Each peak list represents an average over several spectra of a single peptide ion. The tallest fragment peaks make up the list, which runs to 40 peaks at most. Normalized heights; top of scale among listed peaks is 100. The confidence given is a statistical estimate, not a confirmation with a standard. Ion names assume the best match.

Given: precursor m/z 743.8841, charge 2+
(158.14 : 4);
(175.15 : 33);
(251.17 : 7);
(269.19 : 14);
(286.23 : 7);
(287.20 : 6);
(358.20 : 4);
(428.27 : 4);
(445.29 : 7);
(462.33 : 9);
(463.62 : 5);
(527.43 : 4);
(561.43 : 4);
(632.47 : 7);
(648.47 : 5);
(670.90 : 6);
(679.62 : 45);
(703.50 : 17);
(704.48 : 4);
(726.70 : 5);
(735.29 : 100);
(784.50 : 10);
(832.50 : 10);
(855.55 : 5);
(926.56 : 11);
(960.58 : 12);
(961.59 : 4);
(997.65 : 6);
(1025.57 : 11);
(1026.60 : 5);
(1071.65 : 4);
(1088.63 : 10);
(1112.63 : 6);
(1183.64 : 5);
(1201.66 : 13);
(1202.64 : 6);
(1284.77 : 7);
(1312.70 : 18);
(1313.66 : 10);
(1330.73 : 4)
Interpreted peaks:
ion	m/z
y1 +R	175.15
y4 +SAE	462.33
y5 +V	561.43
y6 +A	632.47
y7 +A	703.50
y8 +E	832.50
y9 +Q	960.58
y10 +Q	1088.63
y11 +I	1201.66
y12++ +R	679.62
b4	527.43
b6 +QE	784.50
b7 +A	855.55
b7++	428.27
b8 +A	926.56
b9 +V	1025.57
b10 +S	1112.63
b12 +AE	1312.70
y1-NH3	158.14
y3-NH3	358.20
y4-NH3	445.29
y10-NH3	1071.65
b2-NH3	269.19
a9	997.65
a12	1284.77
precursor-H2O++	735.29
y7 isotope	704.48
y9 isotope	961.59
b9 isotope	1026.60
y11 isotope	1202.64
b12 isotope	1313.66
Interpretation: ERIQQEAAVSAER (very strong)
Mods: none; Share of listed intensity explained: 89%; Residues whose order the peaks leave open: A11-E12

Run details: Sample origin: Zea mays. Dissociation method: HCD. Fragments were measured at unit resolution, so match them within 0.5 m/z.